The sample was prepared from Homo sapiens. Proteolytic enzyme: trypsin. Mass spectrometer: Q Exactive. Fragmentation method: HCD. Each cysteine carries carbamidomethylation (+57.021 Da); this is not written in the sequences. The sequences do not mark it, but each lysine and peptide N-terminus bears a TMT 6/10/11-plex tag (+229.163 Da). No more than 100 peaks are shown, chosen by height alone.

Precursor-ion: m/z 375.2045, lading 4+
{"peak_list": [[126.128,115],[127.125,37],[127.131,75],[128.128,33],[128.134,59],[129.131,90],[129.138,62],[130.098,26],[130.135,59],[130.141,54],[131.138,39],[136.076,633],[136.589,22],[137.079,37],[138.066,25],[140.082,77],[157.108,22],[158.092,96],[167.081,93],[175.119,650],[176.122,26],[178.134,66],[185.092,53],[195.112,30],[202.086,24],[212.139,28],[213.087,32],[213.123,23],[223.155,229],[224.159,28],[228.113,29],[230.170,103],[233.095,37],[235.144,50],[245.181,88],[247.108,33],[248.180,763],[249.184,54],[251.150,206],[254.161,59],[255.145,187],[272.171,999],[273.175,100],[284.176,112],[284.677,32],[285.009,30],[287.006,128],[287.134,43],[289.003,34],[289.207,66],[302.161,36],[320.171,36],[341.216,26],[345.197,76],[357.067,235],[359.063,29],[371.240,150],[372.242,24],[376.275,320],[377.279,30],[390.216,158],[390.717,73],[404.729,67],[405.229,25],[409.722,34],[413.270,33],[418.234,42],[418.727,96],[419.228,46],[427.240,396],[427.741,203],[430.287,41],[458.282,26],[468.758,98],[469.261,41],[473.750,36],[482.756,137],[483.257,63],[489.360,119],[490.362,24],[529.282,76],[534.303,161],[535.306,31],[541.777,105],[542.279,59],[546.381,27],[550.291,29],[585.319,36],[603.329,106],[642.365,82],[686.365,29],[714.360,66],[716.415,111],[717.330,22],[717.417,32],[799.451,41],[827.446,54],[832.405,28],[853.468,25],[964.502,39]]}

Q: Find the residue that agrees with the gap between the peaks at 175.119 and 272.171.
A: With a residue mass of 97.053, proline (P) matches the gap of 97.052.

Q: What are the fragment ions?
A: 175.12 (y1 +R), 272.17 (y2 +P), 136.59 (y2^2), 371.24 (y3 +V), 534.30 (y4 +Y), 284.18 (b3^2 +HLS), 390.22 (b5^2 +PD), 418.73 (b6^2 +G), 964.50 (b7 +Q), 482.76 (b7^2), 157.11 (y1-H2O), 158.09 (y1-NH3), 254.16 (y2-H2O), 255.15 (y2-NH3), 409.72 (b6-H2O^2), 473.75 (b7-H2O^2), 167.08 (internal SP-H2O), 185.09 (internal SP), 213.09 (internal PD), 136.08 (Imm-Y), 230.17 (tag ion), 126.13 (reporter), 127.13 (reporter), 127.13 (reporter), 128.13 (reporter), 128.13 (reporter), 129.13 (reporter), 129.14 (reporter), 130.14 (reporter), 130.14 (reporter), 131.14 (reporter), 137.08 (Imm-Y+i), 176.12 (y1+i), 273.18 (y2+i), 284.68 (b3^2+i), 372.24 (y3+i), 390.72 (b5^2+i), 419.23 (b6^2+i), 483.26 (b7^2+i), 535.31 (y4+i)

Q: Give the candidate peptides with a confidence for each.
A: HLSPDGQYVPR, confident